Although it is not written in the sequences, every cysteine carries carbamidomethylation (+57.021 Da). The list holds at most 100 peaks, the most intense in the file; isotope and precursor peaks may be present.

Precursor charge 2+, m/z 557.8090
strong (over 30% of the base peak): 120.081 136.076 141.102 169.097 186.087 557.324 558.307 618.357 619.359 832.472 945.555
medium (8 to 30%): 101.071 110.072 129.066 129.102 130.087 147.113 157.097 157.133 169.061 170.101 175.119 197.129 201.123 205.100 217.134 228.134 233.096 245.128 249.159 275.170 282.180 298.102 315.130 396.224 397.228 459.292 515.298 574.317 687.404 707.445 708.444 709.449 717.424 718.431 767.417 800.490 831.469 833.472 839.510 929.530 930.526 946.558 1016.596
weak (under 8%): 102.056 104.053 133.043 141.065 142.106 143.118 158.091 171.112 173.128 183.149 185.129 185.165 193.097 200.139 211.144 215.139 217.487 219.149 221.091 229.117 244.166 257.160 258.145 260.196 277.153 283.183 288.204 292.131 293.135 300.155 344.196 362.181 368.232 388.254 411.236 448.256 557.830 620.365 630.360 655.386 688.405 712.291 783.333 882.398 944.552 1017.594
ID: GQEILDALQK (prob. 99%)
Modifications: none; Formula: C48H83N13O17; Calculated mass: 1113.6030 Da; Error: +0.4 ppm; Bond coverage: 8 of 9; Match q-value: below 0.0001; Protein: Nesprin-1 (SYNE1, Q8NF91); Neutral mass: 1113.603 Da; Residues whose order the peaks leave open: G1-Q2
Annotation: imm(Q) 101.07, imm(E) 102.06, y1-18 129.10, y1-17 130.09, y1 147.11, a2 158.09, b2-17 169.06, b2 186.09, y2-18 257.16, y2-17 258.15, y2 275.17, b3-17 298.10, b3 315.13, y3 388.25, y4 459.29, y5 574.32, y6 687.40, y6 iso1 688.41, y7 800.49, y8 929.53, y8 iso1 930.53

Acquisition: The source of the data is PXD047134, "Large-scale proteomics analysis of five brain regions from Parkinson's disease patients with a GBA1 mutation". Source species: Homo sapiens. The sample: material: brain tissue; clinical group: idiopathic Parkinson's disease. Protein digestion was performed with trypsin. Precursors were fragmented using HCD; instrument: Q Exactive HF.